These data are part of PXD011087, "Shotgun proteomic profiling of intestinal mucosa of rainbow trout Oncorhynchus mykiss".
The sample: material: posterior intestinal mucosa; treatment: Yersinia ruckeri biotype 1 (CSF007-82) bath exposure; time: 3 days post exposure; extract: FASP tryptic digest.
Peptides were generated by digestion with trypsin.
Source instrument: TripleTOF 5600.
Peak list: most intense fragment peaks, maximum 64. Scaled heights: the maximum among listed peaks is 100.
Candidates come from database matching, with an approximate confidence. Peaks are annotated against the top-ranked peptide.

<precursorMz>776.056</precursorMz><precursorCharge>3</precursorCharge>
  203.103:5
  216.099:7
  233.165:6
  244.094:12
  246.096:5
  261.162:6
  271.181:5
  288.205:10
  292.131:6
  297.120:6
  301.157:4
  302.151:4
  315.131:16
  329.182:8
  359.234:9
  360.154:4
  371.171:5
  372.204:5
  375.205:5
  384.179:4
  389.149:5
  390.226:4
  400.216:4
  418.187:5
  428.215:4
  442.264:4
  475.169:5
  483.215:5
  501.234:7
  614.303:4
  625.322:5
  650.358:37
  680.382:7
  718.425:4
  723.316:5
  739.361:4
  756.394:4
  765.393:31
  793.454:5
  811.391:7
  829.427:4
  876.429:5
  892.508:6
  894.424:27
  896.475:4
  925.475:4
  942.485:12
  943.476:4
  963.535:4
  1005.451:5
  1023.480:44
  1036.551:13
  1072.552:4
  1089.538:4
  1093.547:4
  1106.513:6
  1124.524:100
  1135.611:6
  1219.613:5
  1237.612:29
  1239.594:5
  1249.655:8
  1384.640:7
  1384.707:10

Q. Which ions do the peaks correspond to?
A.
y2: 288.21
y3: 359.23
y5: 650.36
y6: 765.39
y7: 894.42
y8: 1023.48
y9: 1124.52
y10: 1237.61
b3: 301.16
b5: 501.23
b6: 614.30
b9: 942.49
b10: 1089.54
y2-NH3: 271.18
y7-H2O: 876.43
y8-H2O: 1005.45
y9-H2O: 1106.51
y10-H2O: 1219.61
b5-H2O: 483.22
b8-H2O: 811.39
b9-NH3: 925.48
b10-NH3: 1072.55
internal-TN: 216.10
internal-LF-CO: 233.17
internal-NE: 244.09
internal-LF: 261.16
internal-YQ: 292.13
internal-NEA-H2O: 297.12
internal-NEA: 315.13
internal-LTN: 329.18
internal-NLF: 375.21
internal-NEAL: 428.22
internal-LTNL: 442.26
internal-TEED: 475.17

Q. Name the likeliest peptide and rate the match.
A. SVNEALTNLFITEEDYQALR - near certain

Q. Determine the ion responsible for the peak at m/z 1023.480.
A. The peak at m/z 1023.480 belongs to y8, i.e. the last 8 residues (EEDYQALR), charge 1+.

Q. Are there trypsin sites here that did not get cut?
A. None present.